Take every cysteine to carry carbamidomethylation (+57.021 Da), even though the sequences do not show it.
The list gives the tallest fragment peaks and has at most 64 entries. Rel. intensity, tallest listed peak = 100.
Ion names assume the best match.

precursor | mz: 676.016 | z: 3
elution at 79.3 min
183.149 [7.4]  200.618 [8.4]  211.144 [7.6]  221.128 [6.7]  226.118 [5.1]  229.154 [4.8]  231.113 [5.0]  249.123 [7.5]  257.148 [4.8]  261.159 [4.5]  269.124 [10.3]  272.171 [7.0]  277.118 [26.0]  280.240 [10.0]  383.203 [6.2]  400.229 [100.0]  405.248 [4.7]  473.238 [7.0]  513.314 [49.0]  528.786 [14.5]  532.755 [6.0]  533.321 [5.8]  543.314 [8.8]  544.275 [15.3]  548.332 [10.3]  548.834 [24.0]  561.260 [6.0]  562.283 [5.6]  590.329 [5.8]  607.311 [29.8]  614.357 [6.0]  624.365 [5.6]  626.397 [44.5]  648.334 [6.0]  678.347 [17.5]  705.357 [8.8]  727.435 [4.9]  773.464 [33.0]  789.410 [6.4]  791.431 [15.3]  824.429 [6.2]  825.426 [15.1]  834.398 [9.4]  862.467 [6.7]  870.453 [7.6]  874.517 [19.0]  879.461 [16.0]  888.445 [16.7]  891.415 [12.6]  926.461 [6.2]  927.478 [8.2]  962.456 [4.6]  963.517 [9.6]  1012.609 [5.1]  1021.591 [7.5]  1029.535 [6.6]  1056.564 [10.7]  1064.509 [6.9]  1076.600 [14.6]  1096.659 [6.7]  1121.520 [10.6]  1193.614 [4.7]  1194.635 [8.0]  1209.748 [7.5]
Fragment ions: 400.229 y4, 200.618 y4++, 513.314 y5 +L, 626.397 y6 +L, 773.464 y7 +F, 874.517 y8 +T, 879.461 y16++, 269.124 b3 +[Carbamyl]-AGP, 383.203 y4-NH3, 870.453 y16-H2O++, 226.118 int(PAG), 405.248 int(PPPI), 648.334 int(PPPIQD)
Suggested sequence: [Carbamyl]-AGPPPIQDGEFTFLLPAGR
Confidence: probable
Modified residues: carbamylation on the N-terminus | Formula: C93H140N24O27 | Calculated mass: 2025.0320 Da | Share of listed intensity explained: 39% | Source protein: Transmembrane emp24 domain-containing protein 1 (TMED1, Q13445) | Location: 24-42 | Organism: Homo sapiens | Order not fixed by the main ion series: A1-P3, P4-F11, P16-R19

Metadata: Species: Homo sapiens. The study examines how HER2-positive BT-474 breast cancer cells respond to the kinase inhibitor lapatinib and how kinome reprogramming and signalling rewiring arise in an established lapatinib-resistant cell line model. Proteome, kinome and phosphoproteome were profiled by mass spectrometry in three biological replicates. Recorded for this sample: strain: BT-474; material: cultured breast cancer cells; extract: full proteome, hydrophilic strong anion exchange fractionation; fraction: 8. Fragmentation technique: HCD.